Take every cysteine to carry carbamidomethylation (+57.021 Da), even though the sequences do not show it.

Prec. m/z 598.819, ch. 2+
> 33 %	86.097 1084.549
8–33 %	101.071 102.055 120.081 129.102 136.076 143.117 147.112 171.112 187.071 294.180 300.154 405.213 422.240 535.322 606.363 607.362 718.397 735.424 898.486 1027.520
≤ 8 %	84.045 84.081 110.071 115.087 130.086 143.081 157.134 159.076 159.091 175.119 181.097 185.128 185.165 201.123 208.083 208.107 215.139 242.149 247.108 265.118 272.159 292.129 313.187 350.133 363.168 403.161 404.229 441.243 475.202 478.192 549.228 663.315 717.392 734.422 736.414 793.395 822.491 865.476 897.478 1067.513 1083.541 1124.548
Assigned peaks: y1 +K (147.112); y2 +F (294.180); y3 +Q (422.240); y4 +I (535.322); y5 +A (606.363); y6 +Q (734.422); y7 +Y (897.478); y9 +GE (1083.541); b2 +IG (171.112); b3 +E (300.154); y1-H2O (129.102); y1-NH3 (130.086); y3-H2O (404.229); y3-NH3 (405.213); y6-NH3 (717.392); a2 (143.117); a3 (272.159); int AI-CO (157.134); int GE-CO (159.076); int AI (185.128); int GE (187.071); int IQ (242.149); int YQ (292.129); int QAI (313.187); int GEY (350.133); int YQA (363.168); int QAIQ (441.243); int GEYQ (478.192); imm E-H2O (84.045); imm K-NH3 (84.081); imm L/I (86.097); imm Q (101.071); imm E (102.055); imm F (120.081); imm Y (136.076)
Putative peptide: IGEYQAIQFK
Chance of being right: 0.99
Other contenders: none found
Modified residues: none
Theoretical neutral mass: 1195.6237 Da
Source protein: Acyl-CoA dehydrogenase (RAM_40710, A0A9R0P5G8)
Position in protein: 279-288
Observed mass: 1195.623 Da
Residues the ladder does not order: none

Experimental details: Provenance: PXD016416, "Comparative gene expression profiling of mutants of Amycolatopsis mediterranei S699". The sample comes from Amycolatopsis mediterranei S699. The sample: material: cells. Protein digestion was performed with trypsin. For these measurements the instrument was Q Exactive.